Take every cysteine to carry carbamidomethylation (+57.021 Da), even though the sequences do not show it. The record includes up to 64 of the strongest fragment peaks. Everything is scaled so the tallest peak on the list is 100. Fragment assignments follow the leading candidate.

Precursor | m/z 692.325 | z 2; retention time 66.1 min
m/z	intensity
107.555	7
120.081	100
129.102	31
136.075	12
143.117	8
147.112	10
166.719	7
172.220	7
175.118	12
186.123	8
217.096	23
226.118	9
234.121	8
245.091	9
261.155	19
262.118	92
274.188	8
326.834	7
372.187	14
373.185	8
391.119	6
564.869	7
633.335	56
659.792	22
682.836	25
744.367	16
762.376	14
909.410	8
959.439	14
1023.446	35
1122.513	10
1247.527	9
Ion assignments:
120.081: F immonium
262.118: b2
633.335: y5
1023.446: y8
129.102: y1-H2O
261.155: y2
744.367: y6-H2O
372.187: y3-NH3
762.376: y6
147.112: y1
1122.513: y9
245.091: b2-NH3
909.410: y7
373.185: PFQ internal
234.121: a2
Leading candidate: FNVNM(+15.99)EPFQNK [high]
Cleavages seen: 7 of 10
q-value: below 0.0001
Protein match: Dipeptide ABC transporter (Dipeptide-binding lipoprotein) (BATR1942_04165, A0ABM5LVM4)
Organism: Bacillus atrophaeus

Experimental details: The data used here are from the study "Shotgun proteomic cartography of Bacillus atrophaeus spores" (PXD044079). Sample: Bacillus atrophaeus ATCC 9372. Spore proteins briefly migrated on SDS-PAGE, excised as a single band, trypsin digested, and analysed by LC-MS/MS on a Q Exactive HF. Sample details: strain: ATCC 9372; material: spores; extract: SDS-PAGE single band, trypsin digest. Protein cleavage by trypsin. Analysis was carried out on Q Exactive HF.